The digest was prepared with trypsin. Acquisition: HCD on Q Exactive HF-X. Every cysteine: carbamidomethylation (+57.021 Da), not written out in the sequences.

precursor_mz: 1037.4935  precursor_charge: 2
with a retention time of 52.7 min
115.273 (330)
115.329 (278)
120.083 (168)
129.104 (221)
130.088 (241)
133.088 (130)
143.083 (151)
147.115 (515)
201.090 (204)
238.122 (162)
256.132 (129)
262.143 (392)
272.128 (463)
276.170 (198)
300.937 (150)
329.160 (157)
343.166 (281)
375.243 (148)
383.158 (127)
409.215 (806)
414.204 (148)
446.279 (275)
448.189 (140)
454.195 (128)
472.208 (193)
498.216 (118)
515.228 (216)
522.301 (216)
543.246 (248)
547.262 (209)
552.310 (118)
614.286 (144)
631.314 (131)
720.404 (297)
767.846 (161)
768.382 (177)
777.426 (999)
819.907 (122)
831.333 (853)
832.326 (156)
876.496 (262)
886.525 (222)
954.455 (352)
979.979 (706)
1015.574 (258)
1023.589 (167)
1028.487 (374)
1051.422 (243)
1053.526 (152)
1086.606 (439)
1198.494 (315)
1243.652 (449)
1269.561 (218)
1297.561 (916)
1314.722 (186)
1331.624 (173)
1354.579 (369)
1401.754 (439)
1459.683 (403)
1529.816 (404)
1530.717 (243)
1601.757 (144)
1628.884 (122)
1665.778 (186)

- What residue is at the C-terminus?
  That is lysine (K).

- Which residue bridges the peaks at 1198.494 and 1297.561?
  The spacing comes out at 99.067. That corresponds to valine (V), residue mass 99.068.

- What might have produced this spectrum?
  DGRGEGSGDGYFVGPTIFDK
Assignment confidence: 99%

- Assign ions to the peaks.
  m/z 777.426: y7
m/z 1297.561: b13
m/z 831.333: b9
m/z 409.215: y3
m/z 979.979: y19^2
m/z 147.115: y1
m/z 1243.652: y11
m/z 262.143: y2
m/z 1028.487: precursor-18^2
m/z 1354.579: b14
m/z 1198.494: b12
m/z 720.404: y6
m/z 876.496: y8
m/z 1051.422: b11
m/z 130.088: y1-17
m/z 129.104: y1-18
m/z 1269.561: a13
m/z 515.228: b5
m/z 522.301: y4
m/z 1665.778: b17
m/z 120.083: immonium F
m/z 238.122: internal GPT-18
m/z 767.846: b16-18^2
m/z 329.160: b3
m/z 256.132: internal GPT

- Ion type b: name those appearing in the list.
  b3, b5, b9, b11, b12, b13, b14 and b17.

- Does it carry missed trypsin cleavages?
  1 skipped, after R3.